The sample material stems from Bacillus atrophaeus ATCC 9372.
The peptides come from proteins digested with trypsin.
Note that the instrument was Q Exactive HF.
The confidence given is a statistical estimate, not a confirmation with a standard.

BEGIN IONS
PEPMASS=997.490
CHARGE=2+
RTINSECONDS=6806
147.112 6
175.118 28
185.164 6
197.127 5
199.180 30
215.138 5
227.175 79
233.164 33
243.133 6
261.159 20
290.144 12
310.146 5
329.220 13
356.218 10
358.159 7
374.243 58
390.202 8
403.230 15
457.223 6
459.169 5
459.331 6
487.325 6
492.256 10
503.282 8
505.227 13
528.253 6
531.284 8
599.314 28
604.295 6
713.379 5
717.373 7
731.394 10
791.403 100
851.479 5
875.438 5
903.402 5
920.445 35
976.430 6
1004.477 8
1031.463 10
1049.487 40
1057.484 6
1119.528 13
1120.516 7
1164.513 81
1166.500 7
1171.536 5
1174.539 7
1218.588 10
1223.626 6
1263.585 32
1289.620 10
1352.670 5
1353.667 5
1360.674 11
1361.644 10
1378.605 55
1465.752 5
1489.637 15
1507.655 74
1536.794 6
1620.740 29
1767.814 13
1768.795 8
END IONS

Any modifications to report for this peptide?
No modification to report.

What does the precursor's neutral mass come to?
Neutral mass: 1992.965 Da; formula: (m/z − 1.00728) × 2.

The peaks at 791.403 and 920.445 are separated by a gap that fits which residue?
Measured gap 129.042 versus residue mass 129.043: a match to glutamate (E).

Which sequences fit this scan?
LLFIEDVDEEPYQIDR
Estimated confidence: very strong

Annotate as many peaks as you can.
791.403 is y6 | 1164.513 is y9 | 227.175 is b2 | 1507.655 is y12 | 374.243 is b3 | 1378.605 is y11 | 1049.487 is y8 | 920.445 is y7 | 233.164 is internal LF-CO | 1263.585 is y10 | 199.180 is a2 | 1620.740 is y13 | 175.118 is y1 | 261.159 is internal LF | 1489.637 is y12-H2O | 403.230 is y3 | 505.227 is internal FIED | 1767.814 is y14 | 290.144 is y2 | 731.394 is b6 | 1031.463 is y8-H2O | 531.284 is y4 | 503.282 is internal LFIE | 390.202 is internal FIE | 358.159 is internal IED | 487.325 is b4 | 243.133 is internal IE | 459.331 is a4 | 713.379 is b6-H2O | 215.138 is internal IE-CO | 459.169 is internal EDVD